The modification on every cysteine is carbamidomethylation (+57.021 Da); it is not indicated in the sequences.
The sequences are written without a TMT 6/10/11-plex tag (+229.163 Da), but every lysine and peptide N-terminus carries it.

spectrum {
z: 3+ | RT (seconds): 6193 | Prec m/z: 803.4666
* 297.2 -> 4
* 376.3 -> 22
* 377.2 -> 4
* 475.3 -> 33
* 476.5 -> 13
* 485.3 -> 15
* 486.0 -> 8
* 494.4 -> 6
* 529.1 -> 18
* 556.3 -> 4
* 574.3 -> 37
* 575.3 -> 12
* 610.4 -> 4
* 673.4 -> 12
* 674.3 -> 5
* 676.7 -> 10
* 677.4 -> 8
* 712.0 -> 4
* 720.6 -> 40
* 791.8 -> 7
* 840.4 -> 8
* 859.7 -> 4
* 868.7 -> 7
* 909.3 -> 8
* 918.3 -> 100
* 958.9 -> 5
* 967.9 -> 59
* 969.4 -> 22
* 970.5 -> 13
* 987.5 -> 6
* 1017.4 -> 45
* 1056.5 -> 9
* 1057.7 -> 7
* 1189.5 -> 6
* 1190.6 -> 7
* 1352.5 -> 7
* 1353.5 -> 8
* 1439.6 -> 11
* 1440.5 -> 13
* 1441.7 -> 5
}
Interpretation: VILGEVFSDYSPAQVVVK (99%)
PTMs: only the fixed ones; Formula: C107[13C]8H184N22[15N]2O31; Bond coverage: 9 of 17; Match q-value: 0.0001; Source protein: Serine/threonine-protein kinase LMTK3 (Lmtk3, Q5XJV6); Protein's organism: Mus musculus; Residues whose order the peaks leave open: V1-V6, S8-D9, P12-Q14
Annotation: 376.3 y1, 475.3 y2, 574.3 y3, 673.4 y4, 969.4 y7, 485.3 y7^2, 1056.5 y8, 610.4 y9^2, 840.4 b6, 987.5 b7, 494.4 b7^2, 1189.5 b9, 1352.5 b10, 676.7 b10^2, 1439.6 b11, 720.6 b11^2, 868.7 b14^2, 918.3 b15^2, 967.9 b16^2, 1017.4 b17^2, 556.3 y3-H2O, 377.2 y1 13C, 476.5 y2 13C, 575.3 y3 13C, 674.3 y4 13C, 970.5 y7 13C, 1057.7 y8 13C

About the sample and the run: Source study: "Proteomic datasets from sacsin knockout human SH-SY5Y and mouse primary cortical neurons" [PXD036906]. The material is from Mus musculus. Proteolysis was carried out with trypsin. Fragmentation by CID. Fragments were measured at unit resolution, so match them within 0.5 m/z.